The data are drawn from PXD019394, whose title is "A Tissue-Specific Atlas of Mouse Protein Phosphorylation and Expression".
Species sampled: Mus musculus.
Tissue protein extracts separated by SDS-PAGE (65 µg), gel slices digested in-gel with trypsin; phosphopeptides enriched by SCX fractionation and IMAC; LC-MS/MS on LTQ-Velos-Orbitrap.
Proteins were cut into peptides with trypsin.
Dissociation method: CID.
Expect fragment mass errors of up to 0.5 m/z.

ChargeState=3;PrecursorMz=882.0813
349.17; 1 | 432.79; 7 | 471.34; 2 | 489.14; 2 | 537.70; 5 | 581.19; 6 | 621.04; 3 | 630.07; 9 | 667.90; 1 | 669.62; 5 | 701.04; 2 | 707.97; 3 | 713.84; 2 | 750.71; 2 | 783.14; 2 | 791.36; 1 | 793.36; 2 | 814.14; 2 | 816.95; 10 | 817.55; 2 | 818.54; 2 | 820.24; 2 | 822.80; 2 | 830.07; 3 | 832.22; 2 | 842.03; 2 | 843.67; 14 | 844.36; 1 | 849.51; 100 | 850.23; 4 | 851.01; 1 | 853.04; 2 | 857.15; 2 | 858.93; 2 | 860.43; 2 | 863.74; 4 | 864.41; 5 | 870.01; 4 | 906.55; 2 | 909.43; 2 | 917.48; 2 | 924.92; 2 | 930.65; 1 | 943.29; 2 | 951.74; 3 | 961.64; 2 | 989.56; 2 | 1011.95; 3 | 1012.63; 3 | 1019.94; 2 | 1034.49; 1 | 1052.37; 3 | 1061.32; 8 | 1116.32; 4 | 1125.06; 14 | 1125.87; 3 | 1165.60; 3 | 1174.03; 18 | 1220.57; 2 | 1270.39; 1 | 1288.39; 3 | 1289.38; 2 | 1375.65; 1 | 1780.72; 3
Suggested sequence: APEPEPGLDLSLS[+79.9663]PSPLPES[+79.9663]PKAR
Posterior probability: 45%
Lower-ranked matches: APEPEPGLDLSLSPS[+79.9663]PLPES[+79.9663]PKAR, probability 30%; APEPEPGLDLS[+79.9663]LSPSPLPES[+79.9663]PKAR, probability 20%
Too few site-determining ions to place the modification firmly.
Peaks accounted for (first sequence):
ion	m/z
y7++	432.79
y4	471.34
y9++	537.70
y11++	630.07
prec-H3PO4+++	849.51
y7	864.41
y15++	870.01
y19-H3PO4++	1011.95
y18++	1012.63
y19++	1061.32
y21-H3PO4++	1125.06
y21++	1174.03
b17	1780.72